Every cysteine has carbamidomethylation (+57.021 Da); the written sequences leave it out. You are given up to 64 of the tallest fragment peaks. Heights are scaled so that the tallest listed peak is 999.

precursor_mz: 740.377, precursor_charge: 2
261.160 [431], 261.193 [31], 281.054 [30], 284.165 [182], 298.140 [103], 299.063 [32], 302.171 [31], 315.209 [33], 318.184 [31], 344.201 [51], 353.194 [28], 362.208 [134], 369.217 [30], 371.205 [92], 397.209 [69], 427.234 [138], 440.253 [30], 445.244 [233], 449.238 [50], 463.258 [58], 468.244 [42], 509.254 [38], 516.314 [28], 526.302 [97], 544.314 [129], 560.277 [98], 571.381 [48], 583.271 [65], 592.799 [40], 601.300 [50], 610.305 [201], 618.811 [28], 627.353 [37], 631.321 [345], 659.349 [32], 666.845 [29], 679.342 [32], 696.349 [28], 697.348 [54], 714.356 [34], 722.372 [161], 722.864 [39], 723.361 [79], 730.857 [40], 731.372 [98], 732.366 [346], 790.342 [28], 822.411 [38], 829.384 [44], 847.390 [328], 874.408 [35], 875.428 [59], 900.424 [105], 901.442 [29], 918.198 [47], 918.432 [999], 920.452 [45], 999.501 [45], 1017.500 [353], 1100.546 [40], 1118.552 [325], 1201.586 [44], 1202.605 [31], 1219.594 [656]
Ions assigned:
  371.205 y3 +SHK
  631.321 y5 +PY
  732.366 y6 +T
  847.390 y7 +D
  918.432 y8 +A
  1017.500 y9 +V
  509.254 y9++
  1118.552 y10 +T
  1219.594 y11 +T
  610.305 y11++
  666.845 y12++ +I
  261.160 b2 +FI
  362.208 b3 +T
  463.258 b4 +T
  353.194 y3-H2O
  714.356 y6-H2O
  829.384 y7-H2O
  900.424 y8-H2O
  999.501 y9-H2O
  1100.546 y10-H2O
  1201.586 y11-H2O
  601.300 y11-H2O++
  344.201 b3-H2O
  445.244 b4-H2O
  544.314 b5-H2O
  731.372 p-H2O++
  302.171 internal-TTV
Leading candidate: FITTVADTPYSHK
Confidence in the match: secure
Next best: none
Calculated monoisotopic mass: 1478.7405 Da
Matched intensity: 72%
Cleavages seen: 9 of 12

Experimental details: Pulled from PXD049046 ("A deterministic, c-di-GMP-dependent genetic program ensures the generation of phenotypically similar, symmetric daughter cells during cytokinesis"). The sample material stems from Myxococcus xanthus. Sample details: material: cells; treatment: biotin 100 µM and cephalexin 35 µg/ml; time: 4 h; medium: 1% CTT liquid medium; extract: streptavidin enrichment of biotinylated proteins, on-bead tryptic digest. Proteolysis: trypsin. The mass spectrometer used was Orbitrap Exploris 480, with HCD as the fragmentation method.